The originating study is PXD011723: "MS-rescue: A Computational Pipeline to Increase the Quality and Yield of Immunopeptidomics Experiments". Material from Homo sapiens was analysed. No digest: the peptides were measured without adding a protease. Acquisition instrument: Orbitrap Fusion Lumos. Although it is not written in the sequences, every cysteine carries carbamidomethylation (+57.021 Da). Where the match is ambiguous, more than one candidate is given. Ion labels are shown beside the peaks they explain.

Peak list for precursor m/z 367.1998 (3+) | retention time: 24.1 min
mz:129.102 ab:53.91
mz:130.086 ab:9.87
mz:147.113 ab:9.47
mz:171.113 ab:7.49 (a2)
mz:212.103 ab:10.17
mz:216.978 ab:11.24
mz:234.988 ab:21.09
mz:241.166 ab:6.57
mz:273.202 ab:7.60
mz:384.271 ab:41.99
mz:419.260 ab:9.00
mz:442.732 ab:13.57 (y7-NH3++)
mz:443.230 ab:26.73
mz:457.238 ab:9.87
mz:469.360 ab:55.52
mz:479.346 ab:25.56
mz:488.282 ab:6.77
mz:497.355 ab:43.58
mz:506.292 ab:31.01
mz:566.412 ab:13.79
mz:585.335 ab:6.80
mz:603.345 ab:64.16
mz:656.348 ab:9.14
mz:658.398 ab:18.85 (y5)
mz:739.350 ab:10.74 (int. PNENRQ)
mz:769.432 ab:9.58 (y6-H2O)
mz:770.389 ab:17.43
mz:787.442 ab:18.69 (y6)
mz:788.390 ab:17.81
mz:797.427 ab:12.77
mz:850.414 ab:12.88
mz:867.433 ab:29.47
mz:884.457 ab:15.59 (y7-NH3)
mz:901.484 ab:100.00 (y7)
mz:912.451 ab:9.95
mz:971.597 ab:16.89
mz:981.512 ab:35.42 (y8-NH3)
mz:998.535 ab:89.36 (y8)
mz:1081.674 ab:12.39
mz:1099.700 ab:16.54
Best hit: TPNENRQKL [0.99]
PTMs: none | Molecular formula: C45H78N16O16 | Explained intensity: 34% | Bonds covered: 4 of 8 | Taxon: Homo sapiens | Order not fixed by the main ion series: N5-L9
Further peaks fit a co-eluting peptide: RVKLPSGSKK, 3+, precursor 367.24. Ions: 147.113: y1, 384.271: b3, 419.260: y4, 497.355: b4, 506.292: y5, 603.345: y6